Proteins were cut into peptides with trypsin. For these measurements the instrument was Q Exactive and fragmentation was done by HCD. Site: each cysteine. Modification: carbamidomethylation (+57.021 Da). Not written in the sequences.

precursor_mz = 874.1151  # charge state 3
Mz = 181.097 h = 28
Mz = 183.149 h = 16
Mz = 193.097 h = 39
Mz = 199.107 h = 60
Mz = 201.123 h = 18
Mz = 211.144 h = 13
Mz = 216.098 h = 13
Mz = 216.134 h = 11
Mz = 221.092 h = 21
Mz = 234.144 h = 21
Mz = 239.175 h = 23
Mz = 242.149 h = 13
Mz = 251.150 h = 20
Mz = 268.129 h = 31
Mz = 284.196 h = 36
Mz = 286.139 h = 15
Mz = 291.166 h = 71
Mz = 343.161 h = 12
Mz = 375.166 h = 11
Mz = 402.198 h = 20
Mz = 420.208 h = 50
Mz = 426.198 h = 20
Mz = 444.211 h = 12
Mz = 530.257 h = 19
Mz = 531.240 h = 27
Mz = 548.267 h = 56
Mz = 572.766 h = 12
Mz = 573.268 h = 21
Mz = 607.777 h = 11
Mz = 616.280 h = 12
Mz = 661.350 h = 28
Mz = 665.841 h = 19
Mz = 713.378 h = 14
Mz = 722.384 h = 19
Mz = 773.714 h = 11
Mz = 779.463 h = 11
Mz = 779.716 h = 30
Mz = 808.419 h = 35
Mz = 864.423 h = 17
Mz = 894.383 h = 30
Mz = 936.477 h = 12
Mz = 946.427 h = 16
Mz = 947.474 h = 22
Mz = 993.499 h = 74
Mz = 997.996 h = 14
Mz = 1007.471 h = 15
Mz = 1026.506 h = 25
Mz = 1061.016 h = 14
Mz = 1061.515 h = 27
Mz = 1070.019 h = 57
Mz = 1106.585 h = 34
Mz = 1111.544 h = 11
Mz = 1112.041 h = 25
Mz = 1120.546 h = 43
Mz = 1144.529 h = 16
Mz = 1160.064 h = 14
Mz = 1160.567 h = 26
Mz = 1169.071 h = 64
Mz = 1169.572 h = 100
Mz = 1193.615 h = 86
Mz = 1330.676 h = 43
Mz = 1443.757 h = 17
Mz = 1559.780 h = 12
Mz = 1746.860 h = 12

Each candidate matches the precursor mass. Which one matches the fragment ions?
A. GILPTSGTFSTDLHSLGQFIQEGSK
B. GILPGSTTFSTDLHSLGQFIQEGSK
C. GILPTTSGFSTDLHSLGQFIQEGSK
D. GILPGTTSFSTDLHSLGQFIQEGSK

A; GILPTSGTFSTDLHSLGQFIQEGSK. Matched b and y ions: 22 for A, 20 for B, 20 for C and 19 for D.

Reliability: secure
Peak labels: {"internal-PT-H2O": 181.097, "internal-LP-CO": 183.149, "internal-PT": 199.107, "internal-SL": 201.123, "internal-LP": 211.144, "y2-H2O": 216.134, "y2": 234.144, "internal-IQ": 242.149, "internal-LH": 251.150, "internal-PTS-H2O": 268.129, "b3": 284.196, "internal-PTS": 286.139, "y3": 291.166, "internal-PTSG": 343.161, "y4-H2O": 402.198, "y4": 420.208, "internal-PTSGT": 444.211, "y5-H2O": 530.257, "y5-NH3": 531.240, "y5": 548.267, "y6": 661.350, "y12^2+": 665.841, "y13-H2O^2+": 713.378, "y13^2+": 722.384, "y22^3+": 779.716, "y7": 808.419, "y8": 936.477, "y17^2+": 947.474, "y9": 993.499, "y18^2+": 997.996, "y19^2+": 1026.506, "y20-H2O^2+": 1061.016, "y20-NH3^2+": 1061.515, "y20^2+": 1070.019, "y10": 1106.585, "y21-H2O^2+": 1111.544, "y21-NH3^2+": 1112.041, "y21^2+": 1120.546, "y22-H2O^2+": 1160.064, "y22-NH3^2+": 1160.567, "y22^2+": 1169.071, "y22^2+ isotope": 1169.572, "y11": 1193.615, "y12": 1330.676, "y13": 1443.757, "y16": 1746.860}